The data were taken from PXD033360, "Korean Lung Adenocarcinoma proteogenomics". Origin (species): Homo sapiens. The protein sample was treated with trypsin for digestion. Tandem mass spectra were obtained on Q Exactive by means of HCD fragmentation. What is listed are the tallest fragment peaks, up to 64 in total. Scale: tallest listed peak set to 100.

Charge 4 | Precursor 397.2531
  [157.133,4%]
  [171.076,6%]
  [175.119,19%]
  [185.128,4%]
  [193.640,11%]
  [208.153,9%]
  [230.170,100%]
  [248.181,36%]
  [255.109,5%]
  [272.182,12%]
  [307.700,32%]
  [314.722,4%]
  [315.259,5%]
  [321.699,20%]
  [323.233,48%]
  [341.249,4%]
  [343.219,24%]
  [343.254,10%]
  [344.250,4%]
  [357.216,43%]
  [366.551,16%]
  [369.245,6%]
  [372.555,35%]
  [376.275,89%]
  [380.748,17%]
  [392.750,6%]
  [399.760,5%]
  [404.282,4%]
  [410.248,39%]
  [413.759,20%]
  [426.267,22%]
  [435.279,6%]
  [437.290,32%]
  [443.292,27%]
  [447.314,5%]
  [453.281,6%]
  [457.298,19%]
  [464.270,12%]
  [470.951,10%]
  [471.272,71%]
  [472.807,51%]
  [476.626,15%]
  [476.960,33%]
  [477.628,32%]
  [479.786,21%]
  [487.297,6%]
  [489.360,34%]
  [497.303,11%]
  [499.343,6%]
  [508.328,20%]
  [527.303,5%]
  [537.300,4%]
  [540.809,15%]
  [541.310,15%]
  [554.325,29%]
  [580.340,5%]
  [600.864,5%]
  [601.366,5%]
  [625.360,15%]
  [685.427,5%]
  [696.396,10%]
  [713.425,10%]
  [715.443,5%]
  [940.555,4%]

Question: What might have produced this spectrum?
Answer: (tmt)-RGQAALDRLK(tmt)
Conf.: very strong, 99%
Other possibilities: none in contention

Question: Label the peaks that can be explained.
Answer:
157.133: int. AL-CO
185.128: int. AL
193.640: b1(2+)
230.170: tag ion
314.722: y3-NH3(2+)
321.699: b4(2+)
323.233: y3(2+)
357.216: b5(2+)
366.551: b8(3+)
376.275: y1
380.748: y4(2+)
392.750: precursor-H2O(4+)
413.759: b6(2+)
426.267: b2-NH3
437.290: y5(2+)
443.292: b2
471.272: b7(2+)
472.807: y6(2+)
489.360: y2
508.328: y7(2+)
540.809: b8-NH3(2+)
541.310: b8-NH3(2+) M+1
554.325: b3-NH3
600.864: y9(2+)
601.366: y9(2+) M+1
625.360: b4-NH3
685.427: a5
696.396: b5-NH3
713.425: b5

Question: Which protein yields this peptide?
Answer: Large ribosomal subunit protein uL13 (RPL13A, P40429), residues 94 to 103.

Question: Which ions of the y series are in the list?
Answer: y1, y2, y3, y4, y5, y6, y7 and y9.

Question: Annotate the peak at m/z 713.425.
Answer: m/z 713.425 is assigned as b5, that is, the first 5 residues (RGQAA), charge 1+.